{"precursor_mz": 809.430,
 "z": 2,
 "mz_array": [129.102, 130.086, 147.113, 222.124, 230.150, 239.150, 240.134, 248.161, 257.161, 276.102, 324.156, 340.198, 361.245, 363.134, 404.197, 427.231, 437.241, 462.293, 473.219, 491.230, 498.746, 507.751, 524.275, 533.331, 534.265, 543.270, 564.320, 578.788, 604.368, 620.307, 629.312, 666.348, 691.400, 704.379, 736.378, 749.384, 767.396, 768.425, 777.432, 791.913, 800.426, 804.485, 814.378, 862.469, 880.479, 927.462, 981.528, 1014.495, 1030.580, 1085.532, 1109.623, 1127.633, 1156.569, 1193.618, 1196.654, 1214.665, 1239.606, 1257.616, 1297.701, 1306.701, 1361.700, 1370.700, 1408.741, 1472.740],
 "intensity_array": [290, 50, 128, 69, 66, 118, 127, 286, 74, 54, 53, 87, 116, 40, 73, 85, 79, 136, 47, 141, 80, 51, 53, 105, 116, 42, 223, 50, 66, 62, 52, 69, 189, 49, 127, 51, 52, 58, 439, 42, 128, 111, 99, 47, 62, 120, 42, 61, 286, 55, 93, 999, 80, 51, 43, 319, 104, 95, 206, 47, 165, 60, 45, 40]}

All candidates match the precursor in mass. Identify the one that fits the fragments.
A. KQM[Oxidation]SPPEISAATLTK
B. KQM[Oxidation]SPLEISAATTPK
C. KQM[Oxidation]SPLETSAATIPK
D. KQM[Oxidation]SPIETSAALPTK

A, KQM[Oxidation]SPPEISAATLTK. How many b and y ions match? 28 for A, 10 for B, 10 for C and 12 for D.

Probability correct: 0.99
Labelled peaks: 129.102 y1-H2O, 130.086 y1-NH3, 147.113 y1, 230.150 y2-H2O, 239.150 b2-H2O, 240.134 b2-NH3, 248.161 y2, 257.161 b2, 276.102 int. QM[Oxidation], 324.156 int. PPE, 340.198 b3-CH4SO, 361.245 y3, 363.134 int. QM[Oxidation]S, 404.197 b3, 427.231 b4-CH4SO, 437.241 int. PPEI, 462.293 y4, 473.219 b4-H2O, 491.230 b4, 498.746 b9-H2O^2, 507.751 b9^2, 524.275 int. PPEIS, 533.331 y5, 534.265 b10-H2O^2, 543.270 b10^2, 564.320 y11^2, 578.788 b11^2, 604.368 y6, 620.307 b12-H2O^2, 629.312 b12^2, 691.400 y7, 736.378 b14^2, 777.432 prec-CH4SO^2, 800.426 prec-H2O^2, 804.485 y8, 814.378 b7, 927.462 b8, 1014.495 b9, 1030.580 y10, 1085.532 b10, 1109.623 y11-H2O, 1127.633 y11, 1156.569 b11, 1193.618 b12-CH4SO, 1196.654 y12-H2O, 1214.665 y12, 1239.606 b12-H2O, 1257.616 b12, 1297.701 y13-CH4SO, 1306.701 b13-CH4SO, 1361.700 y13, 1370.700 b13, 1472.740 y14-NH3